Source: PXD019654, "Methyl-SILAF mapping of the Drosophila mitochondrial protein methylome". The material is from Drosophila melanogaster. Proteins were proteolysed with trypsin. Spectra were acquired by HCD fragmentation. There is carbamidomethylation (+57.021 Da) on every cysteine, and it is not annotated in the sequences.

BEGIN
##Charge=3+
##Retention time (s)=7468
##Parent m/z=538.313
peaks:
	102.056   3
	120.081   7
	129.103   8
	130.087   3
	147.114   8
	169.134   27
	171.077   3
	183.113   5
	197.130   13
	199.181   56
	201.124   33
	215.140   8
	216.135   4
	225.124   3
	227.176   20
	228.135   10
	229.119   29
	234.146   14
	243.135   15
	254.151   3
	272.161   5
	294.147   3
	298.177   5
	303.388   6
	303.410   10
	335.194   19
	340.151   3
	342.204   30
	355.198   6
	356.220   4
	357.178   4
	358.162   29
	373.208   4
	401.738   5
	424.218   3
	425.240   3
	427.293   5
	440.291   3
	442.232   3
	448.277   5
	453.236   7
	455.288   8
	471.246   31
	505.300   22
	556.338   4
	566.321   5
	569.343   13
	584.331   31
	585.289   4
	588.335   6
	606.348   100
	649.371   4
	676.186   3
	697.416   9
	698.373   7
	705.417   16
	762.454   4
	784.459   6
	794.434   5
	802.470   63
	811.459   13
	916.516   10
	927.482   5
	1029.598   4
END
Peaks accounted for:
102.06,Imm-E
129.10,y1-H2O
130.09,y1-NH3
147.11,y1
169.13,int(PV-CO)
183.11,int(VT-H2O)
197.13,int(PV)
199.18,a2
201.12,int(VT)
215.14,int(LT)
216.14,y2-H2O
225.12,int(LE-H2O)
227.18,b2
228.14,int(IN)
229.12,int(ID)
234.15,y2
243.14,int(LE)
254.15,int(TGL-H2O)
272.16,int(TGL)
298.18,int(PVT)
335.19,y3
340.15,int(DLE-H2O)
342.20,b3
355.20,int(PVTG)
356.22,int(LEI)
357.18,int(EIN)
358.16,int(DLE)
373.21,int(TGLT)
401.74,y8^2
427.29,a4
448.28,y4
455.29,b4
471.25,int(IDLE)
505.30,y5
556.34,a5
566.32,b5-H2O
584.33,b5
588.34,y6-H2O
606.35,y6
697.42,b6
705.42,y7
784.46,y8-H2O
794.43,b7-NH3
802.47,y8
811.46,b7
916.52,y9
1029.60,y10
Best candidate: IIDLEINPVTGLTSK - very high
Modified residues: none | Monoisotopic mass: 1611.9083 Da | Cleavages seen: 13 of 14 | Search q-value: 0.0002 | Protein: Cytochrome c oxidase subunit 4 (COX4, Q9VIQ8) | Location: 158-172 | Organism: Drosophila melanogaster | Precursor neutral mass: 1611.917 Da